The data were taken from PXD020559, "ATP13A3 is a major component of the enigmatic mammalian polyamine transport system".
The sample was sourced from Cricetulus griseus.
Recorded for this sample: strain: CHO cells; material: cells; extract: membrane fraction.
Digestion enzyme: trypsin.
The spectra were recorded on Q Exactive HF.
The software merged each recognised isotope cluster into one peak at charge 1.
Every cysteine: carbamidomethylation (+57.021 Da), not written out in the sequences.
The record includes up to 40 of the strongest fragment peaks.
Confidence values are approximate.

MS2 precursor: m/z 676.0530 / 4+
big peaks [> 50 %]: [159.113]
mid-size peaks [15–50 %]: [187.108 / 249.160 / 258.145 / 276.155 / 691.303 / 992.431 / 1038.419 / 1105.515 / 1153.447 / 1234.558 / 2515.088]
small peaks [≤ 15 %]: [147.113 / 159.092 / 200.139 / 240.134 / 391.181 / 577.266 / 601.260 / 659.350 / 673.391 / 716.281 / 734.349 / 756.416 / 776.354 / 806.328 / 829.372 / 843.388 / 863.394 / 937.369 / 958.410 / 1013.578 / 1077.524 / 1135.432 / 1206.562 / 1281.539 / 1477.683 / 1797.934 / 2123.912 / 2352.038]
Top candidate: SVYIDARDEELEKDTMDNWDEK
Match confidence: 0.99
Also possible: none close
Elemental formula: C114H173N29O45S
Calculated monoisotopic mass: 2700.1861 Da
Share of listed intensity explained: 57%
Bonds covered: 13 of 21
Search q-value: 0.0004
Observed mass: 2700.183 Da
Peak assignments: 159.113 a2; 1153.447 y9; 258.145 y2-18; 276.155 y2; 1038.419 y8; 187.108 b2; 2515.088 y20; 691.303 y5; 2123.912 y17; 806.328 y6; 391.181 y3; 1281.539 y10; 937.369 y7; 147.113 y1; 1135.432 y9-18; 577.266 y4; 2352.038 y19; 159.092 imm(W)